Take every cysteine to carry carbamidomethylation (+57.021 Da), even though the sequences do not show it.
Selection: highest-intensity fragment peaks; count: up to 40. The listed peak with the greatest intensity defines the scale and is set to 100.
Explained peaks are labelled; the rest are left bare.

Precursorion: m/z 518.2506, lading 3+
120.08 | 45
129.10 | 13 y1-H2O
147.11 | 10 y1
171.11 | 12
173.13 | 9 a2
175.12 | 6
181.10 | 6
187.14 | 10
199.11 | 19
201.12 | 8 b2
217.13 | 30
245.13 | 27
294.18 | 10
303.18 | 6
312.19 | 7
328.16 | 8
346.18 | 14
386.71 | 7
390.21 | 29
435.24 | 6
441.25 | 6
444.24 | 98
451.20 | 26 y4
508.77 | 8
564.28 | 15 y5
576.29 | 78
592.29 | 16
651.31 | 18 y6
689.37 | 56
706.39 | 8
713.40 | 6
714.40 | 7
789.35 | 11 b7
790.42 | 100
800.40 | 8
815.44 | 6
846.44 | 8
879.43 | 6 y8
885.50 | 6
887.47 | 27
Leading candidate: ISMQDVDLSLGSCK
Match confidence: highly likely, 90%
Modifications: only the fixed ones | Formula: C63H109N17O24S2 | Theoretical neutral mass: 1551.7273 Da | From protein: AHNAK nucleoprotein (Ahnak, E9Q616) | Location: 506-519 | Protein's organism: Mus musculus | Neutral mass: 1551.730 Da | Stretches of unproven order: I1-S2, M3-V6, G11-C13

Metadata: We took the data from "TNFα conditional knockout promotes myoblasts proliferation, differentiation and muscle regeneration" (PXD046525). Organism: Mus musculus. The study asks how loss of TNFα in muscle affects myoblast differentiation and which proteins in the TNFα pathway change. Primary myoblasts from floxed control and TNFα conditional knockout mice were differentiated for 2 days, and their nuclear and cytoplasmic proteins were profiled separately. Sample details: material: primary myoblasts; genotype: floxed control (Tnf flox); time: 2 days differentiation; extract: nuclear protein fraction. The enzyme used for digestion was trypsin. Fragment spectra were generated by HCD and measured on Orbitrap Exploris 480.